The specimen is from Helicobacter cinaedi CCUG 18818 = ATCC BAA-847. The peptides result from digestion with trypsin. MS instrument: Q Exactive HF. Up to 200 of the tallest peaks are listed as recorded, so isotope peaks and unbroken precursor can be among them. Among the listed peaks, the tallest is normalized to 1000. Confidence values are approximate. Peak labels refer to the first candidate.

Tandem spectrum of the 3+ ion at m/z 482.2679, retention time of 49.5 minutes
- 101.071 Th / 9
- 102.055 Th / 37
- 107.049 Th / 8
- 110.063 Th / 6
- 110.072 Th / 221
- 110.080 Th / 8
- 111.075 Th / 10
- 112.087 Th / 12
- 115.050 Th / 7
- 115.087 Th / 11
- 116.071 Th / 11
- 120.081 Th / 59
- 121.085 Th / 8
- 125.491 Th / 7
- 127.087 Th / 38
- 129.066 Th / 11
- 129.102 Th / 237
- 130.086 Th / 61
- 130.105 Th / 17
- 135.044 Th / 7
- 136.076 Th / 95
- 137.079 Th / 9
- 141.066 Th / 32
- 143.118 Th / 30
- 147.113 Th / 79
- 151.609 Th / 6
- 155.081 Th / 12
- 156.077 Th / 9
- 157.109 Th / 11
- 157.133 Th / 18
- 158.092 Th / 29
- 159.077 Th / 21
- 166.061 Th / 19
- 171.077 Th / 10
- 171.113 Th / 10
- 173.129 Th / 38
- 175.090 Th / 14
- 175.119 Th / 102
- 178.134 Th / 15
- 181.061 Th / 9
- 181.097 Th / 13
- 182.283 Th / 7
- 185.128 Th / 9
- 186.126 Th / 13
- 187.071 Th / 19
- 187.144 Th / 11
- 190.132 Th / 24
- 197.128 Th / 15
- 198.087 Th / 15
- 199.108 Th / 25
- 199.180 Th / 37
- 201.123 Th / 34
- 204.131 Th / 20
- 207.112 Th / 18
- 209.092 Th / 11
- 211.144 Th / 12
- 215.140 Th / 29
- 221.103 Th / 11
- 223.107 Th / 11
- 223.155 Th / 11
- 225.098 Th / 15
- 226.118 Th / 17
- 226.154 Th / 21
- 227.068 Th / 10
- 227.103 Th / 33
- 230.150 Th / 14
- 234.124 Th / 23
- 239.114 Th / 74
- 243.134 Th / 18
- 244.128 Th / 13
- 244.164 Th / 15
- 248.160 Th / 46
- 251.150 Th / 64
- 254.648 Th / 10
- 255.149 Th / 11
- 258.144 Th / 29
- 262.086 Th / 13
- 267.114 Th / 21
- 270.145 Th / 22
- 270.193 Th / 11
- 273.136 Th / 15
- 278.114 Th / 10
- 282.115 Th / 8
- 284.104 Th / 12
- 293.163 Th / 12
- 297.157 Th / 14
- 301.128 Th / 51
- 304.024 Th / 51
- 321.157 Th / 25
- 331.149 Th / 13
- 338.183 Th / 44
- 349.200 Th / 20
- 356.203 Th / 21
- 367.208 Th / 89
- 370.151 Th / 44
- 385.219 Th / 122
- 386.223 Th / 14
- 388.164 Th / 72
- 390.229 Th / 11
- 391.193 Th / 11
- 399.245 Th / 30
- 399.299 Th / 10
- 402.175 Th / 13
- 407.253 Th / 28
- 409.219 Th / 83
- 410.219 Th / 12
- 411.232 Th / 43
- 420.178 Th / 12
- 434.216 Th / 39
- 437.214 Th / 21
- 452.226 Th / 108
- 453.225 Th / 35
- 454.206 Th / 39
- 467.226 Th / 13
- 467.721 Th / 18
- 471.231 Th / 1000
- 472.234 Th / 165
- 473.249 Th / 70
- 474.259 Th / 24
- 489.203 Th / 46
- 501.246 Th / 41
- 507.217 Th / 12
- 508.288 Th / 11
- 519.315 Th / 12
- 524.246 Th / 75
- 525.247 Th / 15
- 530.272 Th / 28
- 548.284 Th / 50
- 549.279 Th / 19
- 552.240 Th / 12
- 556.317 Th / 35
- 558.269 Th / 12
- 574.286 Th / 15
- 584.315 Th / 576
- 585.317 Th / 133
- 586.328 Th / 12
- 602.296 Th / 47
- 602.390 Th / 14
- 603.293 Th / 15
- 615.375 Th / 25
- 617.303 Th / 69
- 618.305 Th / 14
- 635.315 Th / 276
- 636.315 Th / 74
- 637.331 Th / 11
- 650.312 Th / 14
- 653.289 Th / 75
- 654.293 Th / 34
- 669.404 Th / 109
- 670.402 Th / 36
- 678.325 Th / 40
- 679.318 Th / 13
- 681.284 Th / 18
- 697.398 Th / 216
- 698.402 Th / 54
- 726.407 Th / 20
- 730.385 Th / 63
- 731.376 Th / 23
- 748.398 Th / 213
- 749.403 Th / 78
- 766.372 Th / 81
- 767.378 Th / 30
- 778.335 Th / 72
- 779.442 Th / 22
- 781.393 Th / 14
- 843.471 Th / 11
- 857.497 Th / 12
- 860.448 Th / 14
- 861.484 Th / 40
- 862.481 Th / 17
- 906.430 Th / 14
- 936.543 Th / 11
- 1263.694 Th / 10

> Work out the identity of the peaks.
147.113 = y1 +K, 248.160 = y2 +T, 385.219 = y3 +H, 548.284 = y4 +Y, 635.315 = y5 +S, 748.398 = y6 +I, 861.484 = y7 +I, 356.203 = b4, 471.231 = b5 +D, 584.315 = b6 +I, 697.398 = b7 +I, 349.200 = b7(2+), 129.102 = y1-H2O, 130.086 = y1-NH3, 230.150 = y2-H2O, 116.071 = y2-NH3(2+), 367.208 = y3-H2O, 530.272 = y4-H2O, 617.303 = y5-H2O, 730.385 = y6-H2O, 731.376 = y6-NH3, 843.471 = y7-H2O, 454.206 = b5-NH3, 556.317 = a6, 669.404 = a7, 101.071 = int AG-CO, 129.066 = int AG, 159.077 = int AD-CO, 173.129 = int IS-CO, 187.071 = int AD, 201.123 = int IS, 221.103 = int HT-H2O, 239.114 = int HT, 273.136 = int YH-CO, 301.128 = int YH, 370.151 = int SYH-H2O, 388.164 = int SYH, 402.175 = int YHT, 501.246 = int ISYH, 110.072 = imm H, 112.087 = imm R-NH3, 136.076 = imm Y, 111.075 = imm H+i, 130.105 = y1-H2O+i, 137.079 = imm Y+i, 386.223 = y3+i, 472.234 = b5+i, 585.317 = b6+i, 618.305 = y5-H2O+i, 636.315 = y5+i, 670.402 = a7+i, 698.402 = b7+i, 749.403 = y6+i, 862.481 = y7+i

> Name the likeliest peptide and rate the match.
1. RAGADIIISYHTK (prob. 99%)

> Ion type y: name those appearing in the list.
y1, y2, y3, y4, y5, y6 and y7.